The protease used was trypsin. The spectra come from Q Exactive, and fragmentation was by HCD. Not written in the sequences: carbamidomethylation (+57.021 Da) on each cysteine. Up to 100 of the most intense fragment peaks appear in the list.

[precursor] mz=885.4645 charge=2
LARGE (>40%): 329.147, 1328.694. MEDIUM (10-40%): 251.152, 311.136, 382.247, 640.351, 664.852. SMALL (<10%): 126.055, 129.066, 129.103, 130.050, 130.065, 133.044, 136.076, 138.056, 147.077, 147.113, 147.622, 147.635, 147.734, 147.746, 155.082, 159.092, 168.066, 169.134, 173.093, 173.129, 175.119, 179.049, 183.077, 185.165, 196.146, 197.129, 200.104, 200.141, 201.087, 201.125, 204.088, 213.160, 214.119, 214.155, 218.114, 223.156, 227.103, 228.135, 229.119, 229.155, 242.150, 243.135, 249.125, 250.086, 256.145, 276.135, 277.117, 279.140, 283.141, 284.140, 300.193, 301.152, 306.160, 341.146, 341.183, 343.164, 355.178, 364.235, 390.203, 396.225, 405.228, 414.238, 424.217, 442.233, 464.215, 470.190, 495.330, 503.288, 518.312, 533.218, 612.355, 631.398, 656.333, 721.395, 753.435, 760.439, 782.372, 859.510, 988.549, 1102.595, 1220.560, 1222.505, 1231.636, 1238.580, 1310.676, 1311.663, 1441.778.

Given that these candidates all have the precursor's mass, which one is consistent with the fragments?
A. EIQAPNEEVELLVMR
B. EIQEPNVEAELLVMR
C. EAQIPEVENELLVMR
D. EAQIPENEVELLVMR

EAQIPENEVELLVMR, listed as D. Matched b and y fragment ions: 14 for A, 7 for B, 15 for C and 18 for D.

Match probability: 0.99
Fragment annotation:
- a2+, 173.093
- y1+, 175.119
- b2-H2O+, 183.077
- int LV-CO, 185.165
- int AQ, 200.104
- b2+, 201.087
- int EV-CO, 201.125
- int LV, 213.160
- int QI-CO, 214.155
- int PE, 227.103
- int EV, 229.119
- int QI, 242.150
- int EL, 243.135
- a3+, 301.152
- y2+, 306.160
- b3-H2O+, 311.136
- b3+, 329.147
- int PEN, 341.146
- int NEV, 343.164
- y3+, 405.228
- a4+, 414.238
- b4-H2O+, 424.217
- b4+, 442.233
- int PENE, 470.190
- y4+, 518.312
- y5+, 631.398
- y11-NH3++, 656.333
- y11++, 664.852
- y12++, 721.395
- y6+, 760.439
- b7+, 782.372
- y7+, 859.510
- y8+, 988.549
- y9+, 1102.595
- y10+, 1231.636
- y11-H2O+, 1310.676
- y11-NH3+, 1311.663
- y11+, 1328.694
- y12+, 1441.778